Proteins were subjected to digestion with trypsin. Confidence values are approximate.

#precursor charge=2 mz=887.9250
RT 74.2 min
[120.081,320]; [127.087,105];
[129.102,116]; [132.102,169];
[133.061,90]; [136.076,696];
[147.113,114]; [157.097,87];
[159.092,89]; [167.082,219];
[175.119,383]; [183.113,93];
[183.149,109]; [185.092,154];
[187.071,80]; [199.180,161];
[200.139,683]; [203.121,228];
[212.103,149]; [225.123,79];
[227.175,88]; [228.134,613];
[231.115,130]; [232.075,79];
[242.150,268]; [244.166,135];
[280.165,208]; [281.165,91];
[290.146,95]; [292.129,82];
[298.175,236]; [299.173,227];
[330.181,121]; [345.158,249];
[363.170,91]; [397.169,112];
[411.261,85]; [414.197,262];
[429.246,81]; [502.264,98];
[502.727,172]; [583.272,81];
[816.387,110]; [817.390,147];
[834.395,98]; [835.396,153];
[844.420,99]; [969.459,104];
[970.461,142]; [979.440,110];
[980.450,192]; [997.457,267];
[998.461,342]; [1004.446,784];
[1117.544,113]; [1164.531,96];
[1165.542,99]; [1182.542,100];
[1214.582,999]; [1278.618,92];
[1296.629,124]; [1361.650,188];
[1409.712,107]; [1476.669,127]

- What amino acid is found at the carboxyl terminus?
  Arginine, written R.

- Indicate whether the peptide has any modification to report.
  No.

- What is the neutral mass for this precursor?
  M = (m/z − 1.00728) × 2 = 1773.835 Da.

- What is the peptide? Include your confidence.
  NLADFPLPGAMTQEDR
Conf.: confident

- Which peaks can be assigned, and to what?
  imm(F) (120.081); y1 (175.119); internal-AD (187.071); a2 (200.139); b2 (228.134); y2 (290.146); b3 (299.173); b4-NH3 (397.169); b4 (414.197); y9++ (502.727); y9 (1004.446); y11 (1214.582); y12 (1361.650); y13 (1476.669)

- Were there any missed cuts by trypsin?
  No site was missed.

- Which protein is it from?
  Arginine kinase (PTSG_05290, F2UA06, Salpingoeca rosetta), residues 229 to 244 (not unique: other genes encoding it, 3).

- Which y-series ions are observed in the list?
  y1, y2, y9, y11, y12 and y13.